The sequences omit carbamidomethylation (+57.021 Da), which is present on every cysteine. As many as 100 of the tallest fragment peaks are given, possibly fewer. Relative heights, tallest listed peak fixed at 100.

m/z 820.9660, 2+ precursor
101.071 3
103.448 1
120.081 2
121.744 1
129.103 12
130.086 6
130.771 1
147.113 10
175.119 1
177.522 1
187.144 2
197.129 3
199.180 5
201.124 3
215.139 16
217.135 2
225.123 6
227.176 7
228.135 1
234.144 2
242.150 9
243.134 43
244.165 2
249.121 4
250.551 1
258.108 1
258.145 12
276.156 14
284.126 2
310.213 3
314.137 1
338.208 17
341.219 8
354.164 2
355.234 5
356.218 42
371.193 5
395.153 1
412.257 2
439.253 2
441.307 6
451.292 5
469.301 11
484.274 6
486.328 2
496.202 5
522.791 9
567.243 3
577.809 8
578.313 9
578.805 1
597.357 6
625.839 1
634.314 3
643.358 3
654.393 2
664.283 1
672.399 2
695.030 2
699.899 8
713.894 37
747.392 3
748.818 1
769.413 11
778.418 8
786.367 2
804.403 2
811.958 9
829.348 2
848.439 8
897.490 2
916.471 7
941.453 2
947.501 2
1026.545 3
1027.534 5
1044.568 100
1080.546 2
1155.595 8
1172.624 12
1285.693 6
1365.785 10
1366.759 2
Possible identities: {"ELLLQPVTISRN[Deamidated]EK": "99%"}
PTMs: deamidation on N12; Chemical formula: C72H125N19O24; Calculated monoisotopic mass: 1639.9145 Da; Error: +1.8 ppm; Share of listed intensity explained: 75%; Protein: Actin-related protein 2/3 complex subunit 4 (ARPC4, P59998); Protein positions: 45-58; Organism: Homo sapiens; Measured neutral mass: 1639.917 Da
Matched peaks: 101.071 immonium Q; 129.103 y1-H2O; 130.086 y1-NH3; 147.113 y1; 197.129 internal-PV; 199.180 internal-LL-CO; 201.124 internal-VT; 215.139 a2; 225.123 b2-H2O; 227.176 internal-LL; 242.150 internal-LQ; 243.134 b2; 258.145 y2-H2O; 276.156 y2; 338.208 b3-H2O; 355.234 internal-LLQ; 356.218 b3; 441.307 a4; 451.292 b4-H2O; 469.301 b4; 522.791 y9 2+; 577.809 y10-H2O 2+; 578.313 y10-NH3 2+; 597.357 b5; 634.314 y5; 643.358 y11 2+; 654.393 internal-PVTISR; 699.899 y12 2+; 747.392 y6; 811.958 p-H2O 2+; 848.439 y7; 947.501 y8; 1026.545 y9-H2O; 1027.534 y9-NH3; 1044.568 y9; 1155.595 y10-NH3; 1172.624 y10; 1285.693 y11; 1365.785 b12

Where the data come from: Origin (species): Homo sapiens. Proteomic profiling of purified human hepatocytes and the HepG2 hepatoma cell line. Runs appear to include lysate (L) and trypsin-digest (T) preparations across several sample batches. The sample: method: Q Exactive, LC-MS/MS. The digesting enzyme was trypsin. The fragments were produced by HCD.